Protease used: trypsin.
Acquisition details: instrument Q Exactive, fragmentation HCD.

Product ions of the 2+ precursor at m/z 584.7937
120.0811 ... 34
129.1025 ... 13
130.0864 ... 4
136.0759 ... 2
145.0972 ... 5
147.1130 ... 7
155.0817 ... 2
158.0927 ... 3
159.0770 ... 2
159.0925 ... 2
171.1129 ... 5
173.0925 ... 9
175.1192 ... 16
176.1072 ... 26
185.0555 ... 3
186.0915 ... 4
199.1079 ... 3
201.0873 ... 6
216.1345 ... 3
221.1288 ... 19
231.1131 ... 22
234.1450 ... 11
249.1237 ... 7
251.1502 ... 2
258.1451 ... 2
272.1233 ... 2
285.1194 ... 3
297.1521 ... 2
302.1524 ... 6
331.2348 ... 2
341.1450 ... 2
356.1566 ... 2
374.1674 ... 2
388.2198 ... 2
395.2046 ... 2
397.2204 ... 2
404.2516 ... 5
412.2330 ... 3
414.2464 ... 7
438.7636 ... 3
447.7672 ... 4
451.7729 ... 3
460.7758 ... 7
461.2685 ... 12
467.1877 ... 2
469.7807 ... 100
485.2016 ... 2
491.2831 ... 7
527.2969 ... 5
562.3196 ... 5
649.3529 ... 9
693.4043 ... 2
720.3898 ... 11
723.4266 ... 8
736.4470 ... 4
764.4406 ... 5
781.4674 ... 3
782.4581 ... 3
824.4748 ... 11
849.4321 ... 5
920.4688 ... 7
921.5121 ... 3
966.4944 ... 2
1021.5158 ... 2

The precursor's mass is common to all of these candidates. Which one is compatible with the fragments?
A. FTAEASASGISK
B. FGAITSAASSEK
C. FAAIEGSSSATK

Answer: A (FTAEASASGISK). Count the b and y ions that match: 11 for A, 2 for B and 2 for C.

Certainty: 0.90
Peaks accounted for:
imm. F: 120.08
y1-H2O: 129.10
y1-NH3: 130.09
y1: 147.11
y2-H2O: 216.13
a2: 221.13
b2-H2O: 231.11
y2: 234.15
b2: 249.12
internal-SGI: 258.15
internal-AEA: 272.12
b3-H2O: 302.15
y4: 404.25
y5: 491.28
y6: 562.32
y7: 649.35
y8: 720.39
y9: 849.43
y10: 920.47
y11: 1021.52